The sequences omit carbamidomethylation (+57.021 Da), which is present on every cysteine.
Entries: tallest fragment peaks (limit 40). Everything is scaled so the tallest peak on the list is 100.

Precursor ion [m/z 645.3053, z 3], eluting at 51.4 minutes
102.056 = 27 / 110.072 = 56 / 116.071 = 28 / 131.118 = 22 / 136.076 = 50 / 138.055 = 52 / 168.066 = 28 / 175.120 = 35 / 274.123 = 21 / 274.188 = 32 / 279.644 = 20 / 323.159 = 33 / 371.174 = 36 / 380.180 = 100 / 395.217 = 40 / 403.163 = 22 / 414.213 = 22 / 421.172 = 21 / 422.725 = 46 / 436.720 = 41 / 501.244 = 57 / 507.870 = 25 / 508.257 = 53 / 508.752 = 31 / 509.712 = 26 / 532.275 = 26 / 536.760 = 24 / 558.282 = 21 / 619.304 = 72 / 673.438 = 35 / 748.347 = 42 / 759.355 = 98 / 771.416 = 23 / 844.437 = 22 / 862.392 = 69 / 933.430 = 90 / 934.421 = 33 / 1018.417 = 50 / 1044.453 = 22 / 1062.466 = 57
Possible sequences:
- RTHYSNIEANESEEVR | firm
Mods: none
Monoisotopic mass: 1932.8926 Da
Explained intensity: 65%
Backbone bonds with an ion: 12 of 15
Residues whose order the peaks leave open: R1-H3
Ions assigned:
175.12 → y1
274.19 → y2
532.28 → y4
619.30 → y5
748.35 → y6
862.39 → y7
933.43 → y8
1062.47 → y9
395.22 → b3
558.28 → b4
279.64 → b4^2
323.16 → b5^2
759.36 → b6
380.18 → b6^2
436.72 → b7^2
501.24 → b8^2
536.76 → b9^2
1044.45 → y9-H2O
371.17 → b6-H2O^2
102.06 → imm E
110.07 → imm H
136.08 → imm Y

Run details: The biological material was derived from Homo sapiens. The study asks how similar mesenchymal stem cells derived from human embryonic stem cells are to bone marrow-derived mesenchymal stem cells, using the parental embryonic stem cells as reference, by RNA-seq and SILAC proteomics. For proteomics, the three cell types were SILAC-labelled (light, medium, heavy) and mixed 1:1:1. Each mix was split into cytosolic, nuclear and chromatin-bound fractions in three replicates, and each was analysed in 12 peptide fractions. Sample details: material: cultured cells; method: SILAC triplex (light, medium, heavy), Q Exactive HCD DDA; mixed cell types: embryonic stem cells, embryonic stem cell-derived MSC, bone marrow-derived MSC; extract: cytosolic protein fraction; fraction: 3. The fragmentation method was HCD.